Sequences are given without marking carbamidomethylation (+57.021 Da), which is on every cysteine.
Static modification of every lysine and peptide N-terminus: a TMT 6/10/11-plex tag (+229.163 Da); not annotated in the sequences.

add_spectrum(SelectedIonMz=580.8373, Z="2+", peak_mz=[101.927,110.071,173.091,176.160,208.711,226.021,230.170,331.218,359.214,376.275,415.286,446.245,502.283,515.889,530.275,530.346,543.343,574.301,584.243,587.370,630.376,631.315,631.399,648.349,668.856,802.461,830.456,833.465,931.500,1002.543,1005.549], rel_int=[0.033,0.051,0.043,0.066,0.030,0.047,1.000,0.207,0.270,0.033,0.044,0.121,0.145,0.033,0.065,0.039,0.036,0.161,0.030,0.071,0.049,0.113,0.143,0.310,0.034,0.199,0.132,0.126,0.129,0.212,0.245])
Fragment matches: y2 = 173.091 | whole tag = 230.170 | a1 = 331.218 | b1 = 359.214 | b2 = 446.245 | y3 = 530.346 | int(QGK) = 543.343 | b3 = 574.301 | y4 = 587.370 | int(SQGK) = 630.376 | b4 = 631.315 | y6 = 802.461
Sequence: ESQGKPG
Assignment confidence: 95%
Mods: only the fixed ones; Molecular formula: C44[13C]8H87N11[15N]2O16; Share of listed intensity explained: 55%; Cleavages seen: 5 of 6; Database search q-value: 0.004; Stretches of unproven order: P6-G7

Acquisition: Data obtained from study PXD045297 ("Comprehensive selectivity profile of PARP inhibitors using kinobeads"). The sample was prepared from Homo sapiens. Recorded for this sample: material: lysate mix of HEK293, K-562, HepG2 cells and placenta; method: kinobeads pull-down, TMT labelled. Proteolytic enzyme: trypsin.